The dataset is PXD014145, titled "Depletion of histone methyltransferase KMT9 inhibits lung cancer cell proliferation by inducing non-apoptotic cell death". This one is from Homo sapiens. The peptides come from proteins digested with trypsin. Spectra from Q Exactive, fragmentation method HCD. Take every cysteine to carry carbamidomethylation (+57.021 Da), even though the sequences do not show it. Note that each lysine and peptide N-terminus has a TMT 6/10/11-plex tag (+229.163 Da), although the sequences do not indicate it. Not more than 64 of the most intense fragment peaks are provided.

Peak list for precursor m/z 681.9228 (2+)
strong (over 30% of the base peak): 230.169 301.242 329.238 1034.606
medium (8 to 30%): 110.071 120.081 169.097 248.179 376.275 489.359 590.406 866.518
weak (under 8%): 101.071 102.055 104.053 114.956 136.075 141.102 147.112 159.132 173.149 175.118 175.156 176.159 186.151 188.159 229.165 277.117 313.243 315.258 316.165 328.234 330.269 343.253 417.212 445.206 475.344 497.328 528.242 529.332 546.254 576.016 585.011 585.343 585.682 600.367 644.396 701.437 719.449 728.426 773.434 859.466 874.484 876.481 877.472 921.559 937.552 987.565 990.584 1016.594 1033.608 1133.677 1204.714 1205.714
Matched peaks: 102.06: imm(E) | 120.08: imm(F) | 141.10: PA-CO internal | 169.10: PA internal | 230.17: intact tag | 277.12: FE internal | 301.24: a1 | 316.17: PAF internal | 329.24: b1 | 376.28: y1 | 445.21: PAFE internal | 489.36: y2 | 497.33: b3 | 546.25: PAFET internal | 590.41: y3 | 644.40: b4 | 701.44: y4-H2O | 719.45: y4 | 773.43: b5 | 866.52: y5 | 874.48: b6 | 937.55: y6 | 987.57: b7 | 1016.59: y7-H2O | 1034.61: y7
Candidate peptides:
* VPAFETLK	99%
Modifications: only the fixed ones
Formula: C59[13C]8H109N11[15N]2O16
Bond coverage: 7 of 7
Protein match: FAD-dependent oxidoreductase domain-containing protein 1 (FOXRED1, Q96CU9)
Order not fixed by the main ion series: none